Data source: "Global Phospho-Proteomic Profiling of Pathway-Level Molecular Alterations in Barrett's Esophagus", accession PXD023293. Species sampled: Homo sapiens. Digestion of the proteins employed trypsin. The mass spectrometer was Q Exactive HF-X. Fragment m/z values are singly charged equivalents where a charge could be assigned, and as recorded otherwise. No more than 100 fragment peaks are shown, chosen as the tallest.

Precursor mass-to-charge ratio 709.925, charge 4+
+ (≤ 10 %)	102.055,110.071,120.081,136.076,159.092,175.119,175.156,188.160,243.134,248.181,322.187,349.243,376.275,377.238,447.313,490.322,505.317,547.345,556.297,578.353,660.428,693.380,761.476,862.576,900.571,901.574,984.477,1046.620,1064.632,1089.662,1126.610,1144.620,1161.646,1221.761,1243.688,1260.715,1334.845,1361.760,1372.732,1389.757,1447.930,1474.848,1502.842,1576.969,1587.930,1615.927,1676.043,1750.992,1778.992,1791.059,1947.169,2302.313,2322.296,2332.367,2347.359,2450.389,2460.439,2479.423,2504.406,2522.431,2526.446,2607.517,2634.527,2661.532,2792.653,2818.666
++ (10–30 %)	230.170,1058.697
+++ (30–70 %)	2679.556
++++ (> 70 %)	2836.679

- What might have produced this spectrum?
  1) (tmt)-FLGLTERDVELLYPVK(tmt)EK(tmt) (99%)

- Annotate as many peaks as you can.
  376.275 → y1
505.317 → y2
862.576 → y3
1058.697 → y5
1221.761 → y6
1334.845 → y7
1447.930 → y8
1576.969 → y9
1676.043 → y10
1791.059 → y11
1947.169 → y12
2347.359 → y16
2460.439 → y17
377.238 → b1
490.322 → b2
547.345 → b3
660.428 → b4
761.476 → b5
1046.620 → b7
1161.646 → b8
1260.715 → b9
1389.757 → b10
1502.842 → b11
1615.927 → b12
1778.992 → b13
2332.367 → b16
1144.620 → b8-NH3
1243.688 → b9-NH3
1372.732 → b10-NH3
349.243 → a1
1361.760 → a10
1474.848 → a11
1587.930 → a12
1750.992 → a13
2836.679 → p
102.055 → immonium E
120.081 → immonium F
136.076 → immonium Y
230.170 → cleaved tag